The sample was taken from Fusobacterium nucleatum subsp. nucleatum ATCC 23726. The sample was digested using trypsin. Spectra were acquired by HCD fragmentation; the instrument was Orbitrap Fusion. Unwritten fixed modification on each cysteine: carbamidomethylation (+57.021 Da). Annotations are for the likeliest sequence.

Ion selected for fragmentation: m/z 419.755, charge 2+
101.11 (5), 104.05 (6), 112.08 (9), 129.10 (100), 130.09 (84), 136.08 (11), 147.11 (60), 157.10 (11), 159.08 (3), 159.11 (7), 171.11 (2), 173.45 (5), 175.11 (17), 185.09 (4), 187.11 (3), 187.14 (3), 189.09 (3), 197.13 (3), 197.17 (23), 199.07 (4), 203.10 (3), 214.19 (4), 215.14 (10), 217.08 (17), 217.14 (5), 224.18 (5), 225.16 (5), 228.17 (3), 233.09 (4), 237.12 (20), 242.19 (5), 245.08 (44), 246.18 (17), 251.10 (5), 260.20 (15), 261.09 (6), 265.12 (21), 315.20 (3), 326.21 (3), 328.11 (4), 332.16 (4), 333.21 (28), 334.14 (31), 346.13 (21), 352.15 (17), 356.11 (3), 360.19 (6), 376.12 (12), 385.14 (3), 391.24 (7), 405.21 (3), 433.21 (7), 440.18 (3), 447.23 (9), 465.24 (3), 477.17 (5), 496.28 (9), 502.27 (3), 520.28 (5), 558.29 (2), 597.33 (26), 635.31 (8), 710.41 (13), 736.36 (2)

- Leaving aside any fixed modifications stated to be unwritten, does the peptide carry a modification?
  No, nothing to report.

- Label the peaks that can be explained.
  147.11 -> y1, 246.18 -> y2, 333.21 -> y3, 496.28 -> y4, 597.33 -> y5, 710.41 -> y6, 242.19 -> b2, 129.10 -> y1-18, 130.09 -> y1-17, 228.17 -> y2-18, 315.20 -> y3-18, 224.18 -> b2-18, 225.16 -> b2-17, 326.21 -> b3-17, 101.11 -> a1, 214.19 -> a2, 334.14 -> internal-TYS-18, 352.15 -> internal-TYS, 465.24 -> internal-ITYS, 136.08 -> immonium Y

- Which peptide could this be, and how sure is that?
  {"KITYSVK": "very strong"}
Likely interfering peptide: TTDEMIK/2 at m/z 419.20, with 203.10 -> b2, 260.20 -> y2, 391.24 -> y3, 520.28 -> y4, 635.31 -> y5, 736.36 -> y6